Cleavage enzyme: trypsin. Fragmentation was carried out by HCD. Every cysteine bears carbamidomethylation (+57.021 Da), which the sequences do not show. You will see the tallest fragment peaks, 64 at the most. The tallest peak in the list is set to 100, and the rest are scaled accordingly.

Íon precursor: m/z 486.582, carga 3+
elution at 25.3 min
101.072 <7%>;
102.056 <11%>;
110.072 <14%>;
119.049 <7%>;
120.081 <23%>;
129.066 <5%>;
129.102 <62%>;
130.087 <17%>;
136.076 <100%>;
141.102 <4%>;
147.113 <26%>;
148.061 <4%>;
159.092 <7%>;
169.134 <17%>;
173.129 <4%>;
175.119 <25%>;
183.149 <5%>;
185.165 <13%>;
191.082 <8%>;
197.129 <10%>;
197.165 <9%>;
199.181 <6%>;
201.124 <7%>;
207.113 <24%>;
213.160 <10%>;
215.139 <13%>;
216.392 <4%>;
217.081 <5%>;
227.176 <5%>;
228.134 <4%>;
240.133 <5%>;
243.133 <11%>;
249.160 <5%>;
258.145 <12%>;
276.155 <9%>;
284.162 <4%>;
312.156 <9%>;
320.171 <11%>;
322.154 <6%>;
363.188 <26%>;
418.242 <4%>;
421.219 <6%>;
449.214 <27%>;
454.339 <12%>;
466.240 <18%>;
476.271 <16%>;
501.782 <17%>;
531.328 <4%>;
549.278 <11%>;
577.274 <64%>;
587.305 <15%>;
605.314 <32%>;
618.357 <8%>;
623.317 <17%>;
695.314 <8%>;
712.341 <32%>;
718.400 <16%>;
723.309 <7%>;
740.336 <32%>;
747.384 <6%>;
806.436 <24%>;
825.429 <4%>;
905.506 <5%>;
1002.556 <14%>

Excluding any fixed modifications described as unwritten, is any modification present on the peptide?
No, none.

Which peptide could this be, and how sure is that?
RYEQYIELSEK
Certainty: secure

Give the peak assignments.
Imm-Q (101.072), Imm-E (102.056), y1-H2O (129.102), y1-NH3 (130.087), Imm-Y (136.076), y1 (147.113), int. LS-CO (173.129), int. LS (201.124), int. IE-CO (215.139), int. SE (217.081), int. IE (243.133), y2-H2O (258.145), y2 (276.155), b2 (320.171), y3 (363.188), a3 (421.219), b3 (449.214), y4 (476.271), a4 (549.278), b4 (577.274), y5-H2O (587.305), y5 (605.314), a5 (712.341), y6 (718.400), b5-NH3 (723.309), b5 (740.336)